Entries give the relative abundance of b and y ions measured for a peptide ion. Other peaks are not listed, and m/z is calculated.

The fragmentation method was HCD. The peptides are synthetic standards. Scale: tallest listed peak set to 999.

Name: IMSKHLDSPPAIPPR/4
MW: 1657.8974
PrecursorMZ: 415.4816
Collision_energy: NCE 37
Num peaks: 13
175.119 775 y(1)
185.116 133 y(3)^2+
245.132 75 b(2)
272.172 339 y(2)
369.224 999 y(3)
413.218 17 b(7)^2+
456.734 71 b(8)^2+
482.309 87 y(4)
505.260 109 b(9)^2+
553.346 27 y(5)
589.305 23 b(11)^2+
694.374 28 b(13)^2+
912.461 55 b(8)

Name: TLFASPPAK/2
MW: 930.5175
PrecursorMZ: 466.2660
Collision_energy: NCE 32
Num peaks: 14
147.113 34 y(1)
215.139 380 b(2)
218.150 21 y(2)
315.203 138 y(3)
359.200 4 y(7)^2+
362.207 85 b(3)
412.255 956 y(4)
415.742 3 y(8)^2+
433.245 21 b(4)
499.287 215 y(5)
520.277 14 b(5)
570.325 230 y(6)
717.393 999 y(7)
830.477 33 y(8)

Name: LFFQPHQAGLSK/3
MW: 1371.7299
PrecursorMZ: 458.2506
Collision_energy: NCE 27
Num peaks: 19
147.113 70 y(1)
234.145 99 y(2)
261.160 251 b(2)
347.229 11 y(3)
370.706 164 y(7)^2+
404.250 46 y(4)
408.228 12 b(3)
419.233 980 y(8)^2+
483.262 71 y(9)^2+
536.287 3 b(4)
556.796 578 y(10)^2+
603.346 121 y(6)
613.819 3 b(11)^2+
630.330 415 y(11)^2+
740.405 80 y(7)
837.458 999 y(8)
965.516 24 y(9)
1026.516 16 b(9)
1112.585 3 y(10)

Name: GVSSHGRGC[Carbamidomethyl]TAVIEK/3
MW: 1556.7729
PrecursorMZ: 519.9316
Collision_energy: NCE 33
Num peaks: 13
147.113 347 y(1)
157.097 211 b(2)
276.155 56 y(2)
389.239 70 y(3)
439.226 81 y(8)^2+
535.743 180 b(11)^2+
545.787 196 y(10)^2+
585.278 373 b(12)^2+
614.317 172 y(11)^2+
641.820 157 b(13)^2+
657.833 220 y(12)^2+
701.349 999 y(13)^2+
706.341 160 b(14)^2+

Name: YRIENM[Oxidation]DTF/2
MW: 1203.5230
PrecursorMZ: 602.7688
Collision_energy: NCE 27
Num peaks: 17
166.086 596 y(1)
267.134 358 y(2)
320.172 199 b(2)
338.674 21 b(5)^2+
382.161 25 y(3)
412.192 185 b(6)^2+
433.256 89 b(3)
469.705 311 b(7)^2+
520.229 999 b(8)^2+
529.196 19 y(4)
562.298 381 b(4)
643.239 53 y(5)
676.341 337 b(5)
823.377 418 b(6)
885.366 25 y(7)
938.404 726 b(7)
1039.451 538 b(8)

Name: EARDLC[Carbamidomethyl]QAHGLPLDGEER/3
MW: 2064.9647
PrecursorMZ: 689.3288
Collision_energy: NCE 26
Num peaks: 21
175.119 40 y(1)
304.162 194 y(2)
408.198 71 y(7)^2+
490.226 200 y(4)
541.246 389 b(9)^2+
561.781 190 y(10)^2+
569.757 665 b(10)^2+
626.299 911 b(11)^2+
788.880 247 b(14)^2+
797.886 39 y(14)^2+
815.389 999 y(7)
817.391 77 b(15)^2+
855.399 31 y(15)^2+
873.388 36 b(7)
881.912 227 b(16)^2+
928.473 115 y(8)
944.425 196 b(8)
946.434 34 b(17)^2+
985.495 359 y(9)
1081.484 26 b(9)
1122.554 73 y(10)

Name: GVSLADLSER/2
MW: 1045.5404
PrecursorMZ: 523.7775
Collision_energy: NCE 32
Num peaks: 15
157.097 195 b(2)
175.119 62 y(1)
244.129 163 b(3)
304.162 20 y(2)
357.213 12 b(4)
391.194 106 y(3)
402.217 6 y(7)^2+
428.250 13 b(5)
445.733 5 y(8)^2+
504.278 272 y(4)
619.305 415 y(5)
690.342 999 y(6)
803.426 202 y(7)
872.436 30 b(9)
890.458 694 y(8)